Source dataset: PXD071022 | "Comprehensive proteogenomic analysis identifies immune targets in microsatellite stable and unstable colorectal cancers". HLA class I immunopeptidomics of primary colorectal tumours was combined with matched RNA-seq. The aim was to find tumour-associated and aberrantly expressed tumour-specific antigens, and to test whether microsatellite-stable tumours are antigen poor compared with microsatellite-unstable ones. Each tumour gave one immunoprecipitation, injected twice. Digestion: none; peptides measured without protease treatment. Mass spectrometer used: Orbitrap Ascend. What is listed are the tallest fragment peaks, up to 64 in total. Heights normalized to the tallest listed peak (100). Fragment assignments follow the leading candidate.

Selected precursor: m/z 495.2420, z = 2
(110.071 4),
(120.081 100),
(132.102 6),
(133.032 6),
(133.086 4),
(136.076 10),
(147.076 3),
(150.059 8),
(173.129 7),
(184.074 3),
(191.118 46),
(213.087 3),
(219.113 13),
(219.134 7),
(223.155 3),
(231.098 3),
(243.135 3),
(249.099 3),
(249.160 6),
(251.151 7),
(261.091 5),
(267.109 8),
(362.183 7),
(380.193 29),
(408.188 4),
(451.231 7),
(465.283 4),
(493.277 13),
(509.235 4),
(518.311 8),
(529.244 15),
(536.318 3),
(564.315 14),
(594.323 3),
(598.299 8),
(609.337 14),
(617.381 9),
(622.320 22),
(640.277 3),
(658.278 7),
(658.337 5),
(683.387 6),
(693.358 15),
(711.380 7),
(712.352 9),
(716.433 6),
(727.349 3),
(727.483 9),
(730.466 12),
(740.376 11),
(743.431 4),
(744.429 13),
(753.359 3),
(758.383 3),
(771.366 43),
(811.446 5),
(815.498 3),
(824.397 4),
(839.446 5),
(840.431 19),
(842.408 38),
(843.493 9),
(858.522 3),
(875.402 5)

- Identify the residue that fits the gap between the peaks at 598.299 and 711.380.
  The interval measures 113.081 and matches leucine or isoleucine (L/I), residue mass 113.084.

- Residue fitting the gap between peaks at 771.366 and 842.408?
  That is a gap of 71.042, so it matches alanine (A) (residue mass 71.037).

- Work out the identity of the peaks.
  {"y1": 150.059, "y4": 529.244, "y6": 771.366, "y7": 842.408, "b2": 219.113, "b5": 598.299, "b6": 711.380, "b7": 840.431, "y2-18": 261.091, "y5-18": 640.277, "y6-18": 753.359, "y7-18": 824.397, "a2": 191.118, "a6": 683.387, "internal HL-28": 223.155, "internal LE": 243.135, "internal EH-18": 249.099, "internal HL": 251.151, "internal EH": 267.109, "internal LEH-18": 362.183, "internal LEH": 380.193, "internal ALEH": 451.231, "internal LEHL": 493.277, "internal EHLE": 509.235, "imm H": 110.071, "imm F": 120.081}

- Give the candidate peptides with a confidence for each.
  FALEHLEM (99%)

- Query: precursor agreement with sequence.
  Calculated m/z 495.2417 implies an error of +0.6 ppm.